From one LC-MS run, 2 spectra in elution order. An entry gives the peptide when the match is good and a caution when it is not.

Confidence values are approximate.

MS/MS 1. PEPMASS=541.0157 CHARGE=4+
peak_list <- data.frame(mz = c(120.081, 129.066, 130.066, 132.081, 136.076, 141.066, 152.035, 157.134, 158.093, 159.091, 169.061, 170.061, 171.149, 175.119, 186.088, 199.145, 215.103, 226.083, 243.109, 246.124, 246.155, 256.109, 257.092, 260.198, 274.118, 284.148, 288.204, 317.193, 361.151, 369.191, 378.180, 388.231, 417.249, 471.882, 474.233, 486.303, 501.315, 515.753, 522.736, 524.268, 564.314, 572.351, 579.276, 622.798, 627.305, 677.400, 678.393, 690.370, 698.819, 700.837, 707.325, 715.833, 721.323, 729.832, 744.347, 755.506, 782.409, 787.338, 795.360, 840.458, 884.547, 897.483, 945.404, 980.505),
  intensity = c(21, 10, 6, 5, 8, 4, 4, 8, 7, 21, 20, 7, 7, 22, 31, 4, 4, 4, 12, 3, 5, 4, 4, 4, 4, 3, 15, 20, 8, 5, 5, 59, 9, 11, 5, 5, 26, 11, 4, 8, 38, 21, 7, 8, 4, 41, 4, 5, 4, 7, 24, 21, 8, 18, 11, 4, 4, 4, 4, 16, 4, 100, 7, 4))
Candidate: WSLVGEHNMHN(-nh3)GLMAIAAAR
Probability: 20%
Close rivals: WSLVGEHN(-nh3)MHNGLMAIAAAR (confidence 20%)
Assignments for the leading candidate:
388.231 → y4+
501.315 → y5+
175.119 → y1+
572.351 → y6+
159.091 → imm W
317.193 → y3+
729.832 → b13++
721.323 → b13-NH3++
158.093 → y1-NH3+
369.191 → b3-H2O+
246.155 → y2+
795.360 → b14++
256.109 → b2-H2O+
274.118 → b2+
246.124 → a2+

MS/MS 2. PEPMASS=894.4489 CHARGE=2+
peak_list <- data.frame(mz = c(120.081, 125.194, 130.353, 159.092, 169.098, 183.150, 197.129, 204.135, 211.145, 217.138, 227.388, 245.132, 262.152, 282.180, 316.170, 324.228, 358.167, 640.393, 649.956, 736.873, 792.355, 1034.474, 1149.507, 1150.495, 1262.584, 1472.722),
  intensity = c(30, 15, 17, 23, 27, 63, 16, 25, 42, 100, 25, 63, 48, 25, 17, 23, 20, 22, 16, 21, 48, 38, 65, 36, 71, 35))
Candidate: MIAPILDEIAD(-h2o)EYQGK
Probability: 20%
Close rivals: MIAPILDEIADE(-h2o)YQGK (confidence 15%)
Assignments for the leading candidate:
217.138 → a2+
1262.584 → y11+
1149.507 → y10+
245.132 → b2+
183.150 → int(PI-CO)
792.355 → y7+
211.145 → int(PI)
1034.474 → y9+
1472.722 → y13+
169.098 → int(AP)
282.180 → int(IAP)
204.135 → y2+
324.228 → int(PIL)
736.873 → y13++
316.170 → b3+

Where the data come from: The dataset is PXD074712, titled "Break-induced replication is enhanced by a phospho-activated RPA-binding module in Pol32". Species in the dataset: Escherichia coli and Saccharomyces cerevisiae. Recorded for this sample: material: recombinant Trx-Pol32 RBM (aa 248-264) fusion protein expressed in E. coli; treatment: in vitro kinase reaction with TAP-tagged Cka2. The enzyme used for digestion was trypsin. Instrument: Orbitrap Exploris 480 (fragmentation by HCD).